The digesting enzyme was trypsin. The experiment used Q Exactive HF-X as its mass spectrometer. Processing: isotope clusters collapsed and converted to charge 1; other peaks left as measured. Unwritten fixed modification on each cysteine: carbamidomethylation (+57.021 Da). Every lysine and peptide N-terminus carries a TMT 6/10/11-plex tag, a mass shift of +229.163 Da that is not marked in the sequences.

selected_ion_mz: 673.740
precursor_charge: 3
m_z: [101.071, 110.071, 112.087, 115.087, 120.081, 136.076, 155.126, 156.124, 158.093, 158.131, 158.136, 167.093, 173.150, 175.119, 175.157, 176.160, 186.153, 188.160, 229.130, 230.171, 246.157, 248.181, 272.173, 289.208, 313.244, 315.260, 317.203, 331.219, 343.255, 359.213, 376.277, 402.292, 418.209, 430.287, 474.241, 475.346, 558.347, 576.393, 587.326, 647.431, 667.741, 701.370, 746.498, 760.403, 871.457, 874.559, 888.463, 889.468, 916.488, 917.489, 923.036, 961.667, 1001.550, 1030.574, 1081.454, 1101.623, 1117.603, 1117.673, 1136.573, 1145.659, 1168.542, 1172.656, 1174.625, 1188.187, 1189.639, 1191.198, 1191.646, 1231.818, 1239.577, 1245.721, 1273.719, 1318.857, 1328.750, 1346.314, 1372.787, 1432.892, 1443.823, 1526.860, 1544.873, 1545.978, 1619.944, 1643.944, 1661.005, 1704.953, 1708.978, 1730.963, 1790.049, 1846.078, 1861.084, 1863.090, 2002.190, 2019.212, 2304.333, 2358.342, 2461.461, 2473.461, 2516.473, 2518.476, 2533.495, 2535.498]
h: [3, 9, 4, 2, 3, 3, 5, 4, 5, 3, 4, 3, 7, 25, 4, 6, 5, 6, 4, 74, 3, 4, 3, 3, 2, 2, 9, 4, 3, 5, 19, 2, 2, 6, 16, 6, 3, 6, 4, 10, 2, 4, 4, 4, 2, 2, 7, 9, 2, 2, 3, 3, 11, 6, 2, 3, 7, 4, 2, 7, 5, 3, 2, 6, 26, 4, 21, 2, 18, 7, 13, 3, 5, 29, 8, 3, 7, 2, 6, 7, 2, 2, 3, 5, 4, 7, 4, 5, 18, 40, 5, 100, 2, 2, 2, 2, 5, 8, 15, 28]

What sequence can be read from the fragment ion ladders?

Precursor (3+) at m/z 673.740: neutral mass 2018.198 Da.

y series, reading in from the C-terminus, initial value water plus a proton (19.018):
y1 376.277: +357.259 = K(+229.16)
y2 475.346: +99.069 = V
y3 576.393: +101.047 = T
y4 647.431: +71.038 = A
y5 746.498: +99.067 = V
y6 874.559: +128.061 = Q
y7 1231.818: +357.259 = K(+229.16)
y8 1318.857: +87.039 = S
y9 1432.892: +114.035 = N
y10 1545.978: +113.086 = L/I
y11 1661.005: +115.027 = D
Remainder from the last y ion to MH+: 358.20 = E with the terminal +229.16

b ladder, starting at 1.007 for a proton, read from the N-terminus:
b1 359.213: +358.206 = E with the terminal +229.16
b2 474.241: +115.028 = D
b3 587.326: +113.085 = L/I
b4 701.370: +114.044 = N
b6 1145.659: +444.289 = possibly K(+229.16) + S (order not shown)
b7 1273.719: +128.060 = Q
b8 1372.787: +99.068 = V
b9 1443.823: +71.036 = A
b10 1544.873: +101.050 = T
b11 1643.944: +99.071 = V
What is left from the last b ion to MH+ less water: 357.25 = K(+229.16)

It matches EDINSKQVATVK, which is 2018.198 Da by calculation. These steps cannot tell L from I.

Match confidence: 0.99
Assigned peaks: imm. Q (101.071), cleaved tag (230.171), a1 (331.219), b1 (359.213), y1 (376.277), b2 (474.241), y2 (475.346), y3 (576.393), b3 (587.326), y4 (647.431), p-18^3 (667.741), b4 (701.370), y5 (746.498), y6 (874.559), b6 (1145.659), y7 (1231.818), a7 (1245.721), b7 (1273.719), y8 (1318.857), b8 (1372.787), y9 (1432.892), b9 (1443.823), b10-18 (1526.860), b10 (1544.873), y10 (1545.978), b11 (1643.944), y11 (1661.005), p (2019.212)